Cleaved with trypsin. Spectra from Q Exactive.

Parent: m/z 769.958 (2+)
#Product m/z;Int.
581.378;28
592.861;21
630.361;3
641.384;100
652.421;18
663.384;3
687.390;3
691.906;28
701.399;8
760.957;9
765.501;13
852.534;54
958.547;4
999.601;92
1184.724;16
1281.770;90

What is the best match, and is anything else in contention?
GVTPK[Carbamidomethyl]FSLAPLVPR (good)

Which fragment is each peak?
581.38 y5
592.86 y10++
630.36 PK[Carbamidomethyl]FSL internal
641.38 y11++
652.42 y6
687.39 b6
691.91 y12++
701.40 PK[Carbamidomethyl]FSLA internal
760.96 prec-H2O++
765.50 y7
852.53 y8
958.55 b9
999.60 y9
1184.72 y10
1281.77 y11